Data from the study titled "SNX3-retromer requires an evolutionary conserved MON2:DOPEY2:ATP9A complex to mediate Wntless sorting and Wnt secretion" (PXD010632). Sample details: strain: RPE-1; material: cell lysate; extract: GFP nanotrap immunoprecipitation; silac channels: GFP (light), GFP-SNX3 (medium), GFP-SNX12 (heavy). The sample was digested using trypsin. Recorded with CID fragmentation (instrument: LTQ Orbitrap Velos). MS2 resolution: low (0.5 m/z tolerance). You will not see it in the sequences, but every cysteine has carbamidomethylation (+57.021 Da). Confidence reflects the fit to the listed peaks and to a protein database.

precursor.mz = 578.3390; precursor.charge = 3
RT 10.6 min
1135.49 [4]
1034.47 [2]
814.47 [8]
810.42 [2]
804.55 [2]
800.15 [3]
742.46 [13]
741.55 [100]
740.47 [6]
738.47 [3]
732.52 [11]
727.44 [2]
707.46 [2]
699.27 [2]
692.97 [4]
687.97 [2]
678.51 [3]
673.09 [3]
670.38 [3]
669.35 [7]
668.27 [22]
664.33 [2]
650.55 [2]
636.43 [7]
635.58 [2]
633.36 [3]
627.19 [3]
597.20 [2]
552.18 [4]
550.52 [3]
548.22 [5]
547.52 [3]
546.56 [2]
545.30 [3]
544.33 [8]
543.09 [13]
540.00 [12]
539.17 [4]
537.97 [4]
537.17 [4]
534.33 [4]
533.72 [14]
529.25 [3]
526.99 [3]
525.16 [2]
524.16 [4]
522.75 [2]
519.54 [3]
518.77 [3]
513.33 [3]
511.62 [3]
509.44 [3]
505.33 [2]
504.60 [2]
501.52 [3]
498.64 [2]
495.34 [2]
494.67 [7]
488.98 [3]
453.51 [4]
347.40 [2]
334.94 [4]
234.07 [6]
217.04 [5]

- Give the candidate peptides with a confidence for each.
  DK[Label:13C(6)15N(2)]PIK[Label:13C(6)15N(2)]TETK[Label:13C(6)15N(2)]PSVTEK[Label:13C(6)15N(2)] (very strong)

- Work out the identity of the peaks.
  668.27 [y(6)] | 804.55 [y(7)] | 453.51 [y(8)^2+] | 1034.47 [y(9)] | 1135.49 [y(10)] | 636.43 [y(11)^2+] | 692.97 [y(12)^2+] | 741.55 [y(13)^2+] | 540.00 [y(14)^3+] | 533.72 [b(9)^2+] | 732.52 [y(13)-H2O^2+] | 669.35 [y(6) M+1]

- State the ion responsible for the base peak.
  Peak m/z 741.55 -> y(13)^2+: the last 13 residues (PIKTETKPSVTEK), charge 2+.

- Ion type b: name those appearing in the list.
  b9.

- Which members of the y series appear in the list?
  y6, y7, y8, y9, y10, y11, y12, y13 and y14.

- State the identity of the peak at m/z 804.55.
  The peak at m/z 804.55 is the ion y(7), which here means the last 7 residues (KPSVTEK), charge 1+.